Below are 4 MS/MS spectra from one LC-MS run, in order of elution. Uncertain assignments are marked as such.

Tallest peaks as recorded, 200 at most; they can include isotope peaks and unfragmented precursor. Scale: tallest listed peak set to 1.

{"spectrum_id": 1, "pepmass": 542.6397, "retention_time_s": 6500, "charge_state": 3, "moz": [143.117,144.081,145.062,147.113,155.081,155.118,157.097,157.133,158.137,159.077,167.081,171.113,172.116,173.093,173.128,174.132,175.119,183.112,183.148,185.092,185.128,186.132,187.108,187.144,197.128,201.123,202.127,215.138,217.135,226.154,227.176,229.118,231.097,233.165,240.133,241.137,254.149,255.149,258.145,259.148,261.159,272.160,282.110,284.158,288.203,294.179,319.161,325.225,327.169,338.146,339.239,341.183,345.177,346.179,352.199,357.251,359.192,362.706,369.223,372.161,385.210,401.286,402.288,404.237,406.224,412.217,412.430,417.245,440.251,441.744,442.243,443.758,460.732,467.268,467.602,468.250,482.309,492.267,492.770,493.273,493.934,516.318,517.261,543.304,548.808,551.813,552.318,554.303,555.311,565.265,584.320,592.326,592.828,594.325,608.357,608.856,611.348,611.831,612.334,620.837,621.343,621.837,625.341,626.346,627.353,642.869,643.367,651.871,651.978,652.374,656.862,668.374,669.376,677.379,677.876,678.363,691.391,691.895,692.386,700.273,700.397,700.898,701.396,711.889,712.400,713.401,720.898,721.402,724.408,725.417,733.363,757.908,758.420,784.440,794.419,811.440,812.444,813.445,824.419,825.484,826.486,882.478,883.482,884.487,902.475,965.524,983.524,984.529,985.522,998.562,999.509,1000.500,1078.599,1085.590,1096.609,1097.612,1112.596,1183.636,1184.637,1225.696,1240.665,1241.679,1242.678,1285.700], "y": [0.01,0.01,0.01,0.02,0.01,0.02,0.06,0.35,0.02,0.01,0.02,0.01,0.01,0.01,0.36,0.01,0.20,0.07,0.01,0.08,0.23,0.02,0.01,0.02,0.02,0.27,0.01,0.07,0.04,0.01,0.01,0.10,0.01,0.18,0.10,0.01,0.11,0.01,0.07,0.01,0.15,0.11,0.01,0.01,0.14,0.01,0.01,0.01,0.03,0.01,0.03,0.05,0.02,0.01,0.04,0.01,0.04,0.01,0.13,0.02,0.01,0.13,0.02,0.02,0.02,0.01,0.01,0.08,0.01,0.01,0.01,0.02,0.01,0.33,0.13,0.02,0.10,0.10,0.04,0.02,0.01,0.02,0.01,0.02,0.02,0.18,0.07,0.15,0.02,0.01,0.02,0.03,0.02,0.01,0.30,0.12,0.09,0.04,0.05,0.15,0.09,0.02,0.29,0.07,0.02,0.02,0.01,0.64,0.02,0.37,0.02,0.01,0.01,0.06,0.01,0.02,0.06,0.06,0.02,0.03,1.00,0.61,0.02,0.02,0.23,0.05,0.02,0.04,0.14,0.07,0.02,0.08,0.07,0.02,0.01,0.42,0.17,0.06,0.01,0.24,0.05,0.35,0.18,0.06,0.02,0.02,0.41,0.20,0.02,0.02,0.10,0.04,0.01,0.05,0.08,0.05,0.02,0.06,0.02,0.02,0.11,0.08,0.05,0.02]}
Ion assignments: y1 = 175.12 | y2 = 288.20 | y3 = 417.25 | y4 = 554.30 | y5 = 625.34 | y6 = 724.41 | y6 2+ = 362.71 | y7 = 811.44 | y7 2+ = 406.22 | y8 = 882.48 | y8 2+ = 441.74 | y9 = 983.52 | y9 2+ = 492.27 | y10 = 1096.61 | y10 2+ = 548.81 | y11 = 1183.64 | y11 2+ = 592.33 | y12 = 1240.67 | y12 2+ = 620.84 | y13 2+ = 677.38 | y14 2+ = 720.90 | b2 = 185.13 | b3 = 272.16 | y7-NH3 = 794.42 | y10-H2O = 1078.60 | y12-H2O 2+ = 611.83 | y13-H2O 2+ = 668.37 | y14-H2O 2+ = 711.89 | b3-H2O = 254.15 | a2 = 157.13 | int. SLG-H2O = 240.13 | int. SLG = 258.15 | int. AHE = 338.15 | int. SLGS = 345.18 | int. GSLT = 359.19 | a2 iso1 = 158.14 | b2 iso1 = 186.13 | int. SLG-H2O iso1 = 241.14 | int. SLG iso1 = 259.15 | int. SLGS iso1 = 346.18 | y8 2+ iso1 = 442.24 | y9 2+ iso1 = 492.77 | y9 2+ iso2 = 493.27 | y4 iso1 = 555.31 | y11 2+ iso1 = 592.83 | y12-H2O 2+ iso1 = 612.33 | y12 2+ iso1 = 621.34 | y5 iso1 = 626.35 | y5 iso2 = 627.35 | y13 2+ iso1 = 677.88 | y14 2+ iso1 = 721.40 | y6 iso1 = 725.42 | y7 iso1 = 812.44 | y7 iso2 = 813.45 | y8 iso1 = 883.48 | y8 iso2 = 884.49 | y9 iso1 = 984.53 | y10 iso1 = 1097.61 | y11 iso1 = 1184.64 | y12 iso1 = 1241.68 | y12 iso2 = 1242.68
Sequences that fit:
- LASLGSLTASVAHEIR isolated at M+1 (very strong, 99%)

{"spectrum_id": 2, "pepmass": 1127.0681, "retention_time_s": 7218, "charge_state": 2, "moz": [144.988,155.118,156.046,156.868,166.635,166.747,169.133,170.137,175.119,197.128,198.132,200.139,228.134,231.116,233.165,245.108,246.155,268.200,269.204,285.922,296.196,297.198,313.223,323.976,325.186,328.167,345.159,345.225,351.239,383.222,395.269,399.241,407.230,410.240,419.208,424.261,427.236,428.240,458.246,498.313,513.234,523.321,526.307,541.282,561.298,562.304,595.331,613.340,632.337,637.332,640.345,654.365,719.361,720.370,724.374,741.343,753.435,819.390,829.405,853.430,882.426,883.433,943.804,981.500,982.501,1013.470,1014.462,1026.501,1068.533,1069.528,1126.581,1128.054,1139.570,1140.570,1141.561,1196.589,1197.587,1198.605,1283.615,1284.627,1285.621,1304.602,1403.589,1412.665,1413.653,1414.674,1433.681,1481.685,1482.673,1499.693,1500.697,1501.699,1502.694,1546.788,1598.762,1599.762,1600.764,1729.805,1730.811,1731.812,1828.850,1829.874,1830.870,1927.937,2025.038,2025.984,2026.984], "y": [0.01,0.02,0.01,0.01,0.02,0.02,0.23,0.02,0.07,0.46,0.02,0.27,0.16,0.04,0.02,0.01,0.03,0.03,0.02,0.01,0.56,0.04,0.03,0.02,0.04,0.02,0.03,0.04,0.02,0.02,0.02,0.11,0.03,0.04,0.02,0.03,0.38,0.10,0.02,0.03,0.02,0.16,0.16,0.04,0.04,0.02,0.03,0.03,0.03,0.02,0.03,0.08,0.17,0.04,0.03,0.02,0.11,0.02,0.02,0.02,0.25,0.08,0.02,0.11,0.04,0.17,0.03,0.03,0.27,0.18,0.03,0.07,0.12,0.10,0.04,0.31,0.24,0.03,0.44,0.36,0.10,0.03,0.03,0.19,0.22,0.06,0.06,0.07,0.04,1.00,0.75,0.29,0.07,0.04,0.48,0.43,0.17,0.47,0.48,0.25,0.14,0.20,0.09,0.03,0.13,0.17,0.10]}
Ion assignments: y1 = 175.12 | y2 = 246.16 | y3 = 345.23 | y5 = 561.30 | y6 = 632.34 | y7 = 719.36 | y8 = 882.43 | y9 = 981.50 | y10 = 1068.53 | y11 = 1139.57 | y12 = 1196.59 | y13 = 1283.62 | y14 = 1412.67 | y15 = 1499.69 | y16 = 1598.76 | y17 = 1729.81 | y19 = 1927.94 | b2 = 228.13 | b3 = 325.19 | b4 = 424.26 | b5 = 523.32 | b6 = 654.37 | b7 = 753.44 | y15-H2O = 1481.69 | y15-H2O 2+ = 741.34 | b4-NH3 = 407.23 | b6-NH3 = 637.33 | a2 = 200.14 | int. PV-CO = 169.13 | int. PV = 197.13 | int. VM = 231.12 | int. PVV = 296.20 | int. PVVM = 427.24 | int. PVVMV = 526.31 | int. PVVMVS = 613.34 | int. PV-CO iso1 = 170.14 | int. PV iso1 = 198.13 | int. PVV iso1 = 297.20 | int. PVVM iso1 = 428.24 | y5 iso1 = 562.30 | y7 iso1 = 720.37 | y8 iso1 = 883.43 | y9 iso1 = 982.50 | y10 iso1 = 1069.53 | y11 iso1 = 1140.57 | y12 iso1 = 1197.59 | y13 iso1 = 1284.63 | y13 iso2 = 1285.62 | y15 iso1 = 1500.70 | y15 iso2 = 1501.70 | y15 iso3 = 1502.69 | y16 iso1 = 1599.76 | y16 iso2 = 1600.76 | y17 iso1 = 1730.81 | y17 iso2 = 1731.81
Sequences that fit:
- NIPVVMVSESGASVYSASEVAR isolated at M+1 (very strong, 99%)

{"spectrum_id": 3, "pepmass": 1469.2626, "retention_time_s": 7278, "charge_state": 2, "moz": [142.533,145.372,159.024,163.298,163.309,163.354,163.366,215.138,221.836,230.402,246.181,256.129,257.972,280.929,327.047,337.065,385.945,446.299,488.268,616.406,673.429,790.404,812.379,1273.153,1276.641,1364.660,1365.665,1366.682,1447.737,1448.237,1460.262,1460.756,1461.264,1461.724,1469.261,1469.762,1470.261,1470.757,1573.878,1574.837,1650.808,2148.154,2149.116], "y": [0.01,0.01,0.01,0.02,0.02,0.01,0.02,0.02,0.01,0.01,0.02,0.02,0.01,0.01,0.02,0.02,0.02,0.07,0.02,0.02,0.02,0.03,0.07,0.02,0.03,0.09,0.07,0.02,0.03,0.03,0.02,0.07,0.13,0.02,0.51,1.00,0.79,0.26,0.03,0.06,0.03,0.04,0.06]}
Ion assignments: y2 = 246.18 | y4 = 446.30 | y6 = 616.41 | y7 = 673.43 | y17 = 1573.88 | y22 = 2148.15 | b5 = 488.27 | b9 = 790.40 | b14 = 1364.66 | b17 = 1650.81 | b3-H2O = 256.13 | prec-H2O 2+ = 1460.26 | prec-NH3 2+ = 1460.76 | prec 2+ = 1469.26 | int. TI = 215.14 | b14 iso1 = 1365.67 | prec-NH3 2+ iso1 = 1461.26 | prec 2+ iso1 = 1469.76 | prec 2+ iso2 = 1470.26 | prec 2+ iso3 = 1470.76
Sequences that fit:
- ATTITSGGTPVQIDNTAGSATANLGAVSLVK with a sodium ion in place of a proton (+21.982 Da); the site is not settled (weak, 40%)

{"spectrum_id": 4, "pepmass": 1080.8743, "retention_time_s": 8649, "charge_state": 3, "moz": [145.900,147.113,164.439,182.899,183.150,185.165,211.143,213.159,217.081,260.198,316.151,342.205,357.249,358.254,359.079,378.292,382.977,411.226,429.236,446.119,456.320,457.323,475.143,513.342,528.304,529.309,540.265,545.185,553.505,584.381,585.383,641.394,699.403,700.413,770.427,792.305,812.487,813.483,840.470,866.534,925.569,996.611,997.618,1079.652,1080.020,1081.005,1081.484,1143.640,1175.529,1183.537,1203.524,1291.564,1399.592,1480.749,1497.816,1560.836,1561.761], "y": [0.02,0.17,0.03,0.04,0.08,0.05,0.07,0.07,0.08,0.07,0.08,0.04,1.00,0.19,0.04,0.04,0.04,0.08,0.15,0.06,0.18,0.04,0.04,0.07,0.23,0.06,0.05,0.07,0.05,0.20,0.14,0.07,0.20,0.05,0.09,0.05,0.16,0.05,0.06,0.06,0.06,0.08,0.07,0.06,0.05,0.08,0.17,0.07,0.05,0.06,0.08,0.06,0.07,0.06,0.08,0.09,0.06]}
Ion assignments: y1 = 147.11 | y2 = 260.20 | y3 = 357.25 | y4 = 456.32 | y5 = 513.34 | y6 = 584.38 | y7 = 699.40 | y8 = 812.49 | y9 = 925.57 | y10 = 996.61 | y11 = 1143.64 | y15 = 1560.84 | b2 = 213.16 | b4 = 429.24 | b5 = 528.30 | b6 = 641.39 | b7 = 770.43 | y11-CH4SO = 1079.65 | b4-H2O = 411.23 | a2 = 185.17 | int. PL-CO = 183.15 | int. PL = 211.14 | int. SE = 217.08 | int. VSE = 316.15 | int. EVL = 342.21 | y3 iso1 = 358.25 | y4 iso1 = 457.32 | b5 iso1 = 529.31 | y6 iso1 = 585.38 | y7 iso1 = 700.41 | y10 iso1 = 997.62
Sequences that fit:
- IVSEVLESNGSSSMGTVC[+57.0215]SGIM[+15.9949]ALLDAGVPLK isolated at M+3 (weak, 55%)
- IVSEVLESN[+0.9840]GSSSMGTVC[+57.0215]SGIM[+15.9949]ALLDAGVPLK isolated at M+2 (weak, 45%)

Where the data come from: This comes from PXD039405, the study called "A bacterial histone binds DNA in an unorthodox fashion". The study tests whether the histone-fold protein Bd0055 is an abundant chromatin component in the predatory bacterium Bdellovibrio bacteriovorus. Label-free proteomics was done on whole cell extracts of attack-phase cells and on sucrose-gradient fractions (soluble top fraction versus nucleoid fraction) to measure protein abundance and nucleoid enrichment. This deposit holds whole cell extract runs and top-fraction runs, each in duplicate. Sample conditions: organism: Bdellovibrio bacteriovorus; material: cells; extract: whole cell extract; method: Q Exactive, HCD, 120 min gradient. The protein sample was treated with trypsin for digestion. The spectra were recorded with HCD fragmentation.